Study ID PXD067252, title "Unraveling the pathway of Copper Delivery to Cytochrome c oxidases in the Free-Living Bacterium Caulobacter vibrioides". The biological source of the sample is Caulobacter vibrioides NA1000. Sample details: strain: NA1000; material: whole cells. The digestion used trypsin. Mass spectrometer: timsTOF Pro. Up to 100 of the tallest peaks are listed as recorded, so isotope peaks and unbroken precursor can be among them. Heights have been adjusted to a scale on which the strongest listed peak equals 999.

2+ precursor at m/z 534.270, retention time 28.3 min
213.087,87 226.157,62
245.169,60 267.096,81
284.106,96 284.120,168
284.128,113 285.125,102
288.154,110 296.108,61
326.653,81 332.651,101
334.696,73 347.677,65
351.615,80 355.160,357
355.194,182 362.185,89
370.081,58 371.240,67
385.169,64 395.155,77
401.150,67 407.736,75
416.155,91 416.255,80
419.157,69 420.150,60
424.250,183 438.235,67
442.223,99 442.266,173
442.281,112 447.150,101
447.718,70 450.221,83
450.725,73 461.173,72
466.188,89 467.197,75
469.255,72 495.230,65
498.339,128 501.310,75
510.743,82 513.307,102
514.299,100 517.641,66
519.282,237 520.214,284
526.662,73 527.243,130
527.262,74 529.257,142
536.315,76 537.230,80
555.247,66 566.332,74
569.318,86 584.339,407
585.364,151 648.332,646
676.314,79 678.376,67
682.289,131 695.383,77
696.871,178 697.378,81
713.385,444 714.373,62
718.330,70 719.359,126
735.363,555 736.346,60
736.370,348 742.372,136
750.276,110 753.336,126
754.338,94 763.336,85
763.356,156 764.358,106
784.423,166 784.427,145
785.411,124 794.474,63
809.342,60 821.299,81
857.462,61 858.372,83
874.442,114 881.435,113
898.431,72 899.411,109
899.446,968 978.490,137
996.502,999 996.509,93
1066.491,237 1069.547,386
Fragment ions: 442.266 (y(4)), 513.307 (y(5) +A), 584.339 (y(6) +A), 713.385 (y(7) +E), 784.423 (y(8) +A), 899.446 (y(9) +D), 450.221 (y(9)++), 996.502 (y(10) +P), 284.128 (b(3) +APD), 355.160 (b(4) +A), 555.247 (b(6) +EA), 226.157 (y(2)-H2O), 424.250 (y(4)-H2O), 566.332 (y(6)-H2O), 695.383 (y(7)-H2O), 881.435 (y(9)-H2O), 978.490 (y(10)-H2O), 466.188 (b(5)-H2O), 537.230 (b(6)-H2O), 450.725 (y(9)++ 13C)
Peptide: APDAEAAPTPK, very strong, 99%
Molecular formula: C46H74N12O17
Backbone bonds with an ion: 7 of 10
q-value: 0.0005
Protein: ROS/MUCR transcriptional regulator MucR2 (mucR2, A0A0H3C684)
Location: 45-55
Species: Caulobacter vibrioides
Order not fixed by the main ion series: P8-K11